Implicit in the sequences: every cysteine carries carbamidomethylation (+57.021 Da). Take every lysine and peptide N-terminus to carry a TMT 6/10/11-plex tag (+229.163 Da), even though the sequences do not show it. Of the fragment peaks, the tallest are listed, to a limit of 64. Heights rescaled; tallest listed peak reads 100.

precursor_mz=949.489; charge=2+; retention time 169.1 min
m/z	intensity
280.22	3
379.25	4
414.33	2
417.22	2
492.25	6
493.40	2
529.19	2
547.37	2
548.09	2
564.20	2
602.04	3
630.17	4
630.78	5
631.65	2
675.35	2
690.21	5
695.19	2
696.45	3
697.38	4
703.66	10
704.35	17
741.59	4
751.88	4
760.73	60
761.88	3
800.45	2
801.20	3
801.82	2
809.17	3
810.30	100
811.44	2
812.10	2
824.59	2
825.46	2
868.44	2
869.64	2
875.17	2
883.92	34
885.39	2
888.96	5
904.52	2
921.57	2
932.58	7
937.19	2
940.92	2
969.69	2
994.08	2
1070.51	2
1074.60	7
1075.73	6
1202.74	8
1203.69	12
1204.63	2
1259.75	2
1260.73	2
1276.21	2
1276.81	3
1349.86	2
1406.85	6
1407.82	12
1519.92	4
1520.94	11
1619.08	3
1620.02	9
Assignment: LADNCTGLQGFLVFN
Reliability: 90%
Mods: only the fixed ones; Chemical formula: C82[13C]4H133N20[15N]O25S; Backbone bonds with an ion: 8 of 14; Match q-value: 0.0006; Protein: Tubulin alpha chain (PAPYR_3322, A0ABQ8UMB2); Location: 125-139; Species: Paratrimastix pyriformis; Measured neutral mass: 1896.963 Da
Peak labels:
280.22,y2
379.25,y3
492.25,y4
696.45,y6
824.59,y7
414.33,b2
904.52,b6
1074.60,b8
1202.74,b9
1259.75,b10
1406.85,b11
1519.92,b12
1619.08,b13
493.40,y4 13C
1075.73,b8 13C
1260.73,b10 13C

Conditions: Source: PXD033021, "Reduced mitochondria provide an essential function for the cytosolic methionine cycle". Organism: Paratrimastix pyriformis. Sample conditions: material: cells; tmt channels: differential centrifugation subcellular fractions (LOPIT). Protease: trypsin. The mass spectrometer used was Orbitrap Fusion, with CID as the fragmentation method. Fragment tolerance: 0.5 m/z.